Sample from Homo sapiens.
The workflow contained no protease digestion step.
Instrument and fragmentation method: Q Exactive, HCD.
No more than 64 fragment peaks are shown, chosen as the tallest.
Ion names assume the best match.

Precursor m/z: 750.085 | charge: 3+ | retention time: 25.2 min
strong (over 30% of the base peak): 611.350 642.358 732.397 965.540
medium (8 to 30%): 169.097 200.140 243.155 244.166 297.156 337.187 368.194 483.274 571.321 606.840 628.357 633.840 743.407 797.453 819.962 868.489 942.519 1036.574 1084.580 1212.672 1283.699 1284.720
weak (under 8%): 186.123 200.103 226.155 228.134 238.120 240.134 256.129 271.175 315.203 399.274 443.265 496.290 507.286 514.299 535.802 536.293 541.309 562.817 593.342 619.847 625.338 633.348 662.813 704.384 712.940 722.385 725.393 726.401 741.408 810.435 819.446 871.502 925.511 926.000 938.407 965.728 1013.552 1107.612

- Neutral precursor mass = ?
  (m/z − 1.00728) × 3 = 2247.233 Da.

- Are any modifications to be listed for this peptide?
  No reportable modification.

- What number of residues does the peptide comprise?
  It has 23 residues.

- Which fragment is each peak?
  244.166 → y2+
315.203 → y3+
443.265 → y4+
611.350 → y6+
797.453 → y8+
868.489 → y9+
965.540 → y10+
483.274 → y10++
1036.574 → y11+
1107.612 → y12+
200.140 → b2+
271.175 → b3+
399.274 → b4+
514.299 → b5+
642.358 → b6+
743.407 → b7+
871.502 → b8+
535.802 → b10++
571.321 → b11++
1212.672 → b12+
606.840 → b12++
1283.699 → b13+
726.401 → b15++
819.446 → b17++
226.155 → y2-H2O+
496.290 → b5-H2O+
625.338 → b6-NH3+
725.393 → b7-H2O+
925.511 → b9-NH3+
633.348 → b13-H2O++
633.840 → b13-NH3++
169.097 → int AP
200.103 → int AQ
238.120 → int PAS-H2O
240.134 → int AAP
256.129 → int PAS
297.156 → int PAQ
368.194 → int PAQA

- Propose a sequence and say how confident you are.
  AKAKDQTKAQAAAPASVPAQAPK, 0.99

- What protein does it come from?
  Large ribosomal subunit protein eL29 (RPL29, P47914), residues 127 to 149.

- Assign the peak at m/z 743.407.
  Ion: b7+. m/z: 743.407. Corresponds to the first 7 residues (AKAKDQT), charge 1+.

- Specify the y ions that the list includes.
  y2, y3, y4, y6, y8, y9, y10, y11 and y12.